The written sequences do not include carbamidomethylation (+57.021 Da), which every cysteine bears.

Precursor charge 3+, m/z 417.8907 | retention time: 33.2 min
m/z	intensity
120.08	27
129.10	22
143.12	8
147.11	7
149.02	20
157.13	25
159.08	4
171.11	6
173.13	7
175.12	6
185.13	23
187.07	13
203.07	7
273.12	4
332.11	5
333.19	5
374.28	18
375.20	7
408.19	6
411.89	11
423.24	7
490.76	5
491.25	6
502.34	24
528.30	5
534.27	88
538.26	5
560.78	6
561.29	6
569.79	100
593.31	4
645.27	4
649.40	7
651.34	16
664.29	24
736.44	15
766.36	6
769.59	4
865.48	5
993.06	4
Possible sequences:
1. IASDESFGAVKK 99%
Modifications: none | Calculated mass: 1250.6507 Da | Error: -0.3 ppm | Bond coverage: 9 of 11 | Source protein: NAD kinase (NADK, O95544) | Position in protein: 148-159 | Species: Homo sapiens | Observed mass: 1250.650 Da | Residues the ladder does not order: G8-A9, V10-K11
Peak assignments:
120.08	27	Imm-F
129.10	22	y1-18
143.12	8	internal AV-28
147.11	7	y1
149.02	20	n/a
157.13	25	a2
159.08	4	internal AS
171.11	6	internal AV
173.13	7	n/a
175.12	6	n/a
185.13	23	b2
187.07	13	n/a
203.07	7	internal SD
273.12	4	n/a
332.11	5	internal SDE
333.19	5	n/a
374.28	18	y3
375.20	7	n/a
408.19	6	n/a
411.89	11	precursor-18^3+
423.24	7	n/a
490.76	5	y9^2+
491.25	6	n/a
502.34	24	y5
528.30	5	n/a
534.27	88	y10^2+
538.26	5	n/a
560.78	6	y11-18^2+
561.29	6	y11-18^2+ 13C
569.79	100	y11^2+
593.31	4	n/a
645.27	4	n/a
649.40	7	y6
651.34	16	n/a
664.29	24	n/a
736.44	15	y7
766.36	6	n/a
769.59	4	n/a
865.48	5	y8
993.06	4	n/a

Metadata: The sample was prepared from Homo sapiens. MS2 fragmentation method: HCD.